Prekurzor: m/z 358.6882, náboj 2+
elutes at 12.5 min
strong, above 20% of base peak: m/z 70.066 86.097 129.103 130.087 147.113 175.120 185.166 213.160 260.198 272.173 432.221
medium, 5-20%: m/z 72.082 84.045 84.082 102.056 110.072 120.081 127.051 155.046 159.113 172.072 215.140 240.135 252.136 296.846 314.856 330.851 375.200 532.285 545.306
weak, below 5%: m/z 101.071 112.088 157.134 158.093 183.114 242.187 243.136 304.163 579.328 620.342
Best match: GNLGAER
Reliability: almost certain
Chemical formula: C28H49N11O11 | Matched intensity: 28% | Bonds covered: 5 of 6 | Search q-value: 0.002 | From protein: Formin-like protein 1 (FMNL1, O95466) | Residues: 725-731 | Measured neutral mass: 715.362 Da | Order not fixed by the main ion series: G1-N2
Fragment annotation: {"imm(L/I)": 86.097, "y4": 432.221, "y1": 175.120, "b2": 172.072, "y3": 375.200, "imm(E-18)": 84.045, "y5": 545.306, "b2-17": 155.046, "imm(E)": 102.056, "y2": 304.163, "imm(R-17)": 112.088, "y1-17": 158.093}

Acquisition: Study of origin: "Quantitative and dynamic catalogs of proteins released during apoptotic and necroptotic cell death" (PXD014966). Sample species: Homo sapiens. Sample details: time: 7 h; method: label-free. The digestion used trypsin. Fragment ions were generated by HCD.